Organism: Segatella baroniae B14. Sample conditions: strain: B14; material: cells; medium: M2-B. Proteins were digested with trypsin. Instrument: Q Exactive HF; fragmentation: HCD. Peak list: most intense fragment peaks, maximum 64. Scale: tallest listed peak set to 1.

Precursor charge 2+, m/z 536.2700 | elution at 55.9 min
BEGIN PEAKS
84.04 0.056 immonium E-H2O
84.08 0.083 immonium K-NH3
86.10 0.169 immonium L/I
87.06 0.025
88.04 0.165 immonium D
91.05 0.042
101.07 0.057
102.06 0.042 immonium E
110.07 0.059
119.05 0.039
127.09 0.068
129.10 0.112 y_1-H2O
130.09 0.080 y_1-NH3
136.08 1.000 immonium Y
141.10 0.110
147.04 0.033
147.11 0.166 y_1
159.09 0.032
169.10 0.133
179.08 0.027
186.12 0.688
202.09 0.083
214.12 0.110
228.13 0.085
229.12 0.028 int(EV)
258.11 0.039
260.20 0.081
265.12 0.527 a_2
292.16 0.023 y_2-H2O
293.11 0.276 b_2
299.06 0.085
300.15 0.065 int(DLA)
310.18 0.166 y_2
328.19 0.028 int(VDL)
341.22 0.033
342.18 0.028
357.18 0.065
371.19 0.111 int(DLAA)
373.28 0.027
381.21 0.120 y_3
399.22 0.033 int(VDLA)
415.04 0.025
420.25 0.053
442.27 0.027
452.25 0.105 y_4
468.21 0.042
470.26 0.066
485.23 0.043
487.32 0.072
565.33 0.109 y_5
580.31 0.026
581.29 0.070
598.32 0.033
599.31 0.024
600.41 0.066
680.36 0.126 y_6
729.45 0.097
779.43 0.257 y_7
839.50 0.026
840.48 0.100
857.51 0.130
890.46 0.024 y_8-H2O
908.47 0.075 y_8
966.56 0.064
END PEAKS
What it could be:
1) YEVDLAAYK - secure, 99%
Modified residues: none | Bonds covered: 8 of 8 | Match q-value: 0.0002 | Protein match: Putative lipoprotein (PBR_1093, D8E004) | Protein positions: 202-210 | Stretches of unproven order: none
Likely co-fragmented peptide: NVQEINILK (2+, m/z 535.81): b_2 = 214.12 | y_2 = 260.20 | b_3 = 342.18 | y_3 = 373.28 | y_4 = 487.32 | y_5 = 600.41 | y_6 = 729.45 | y_7 = 857.51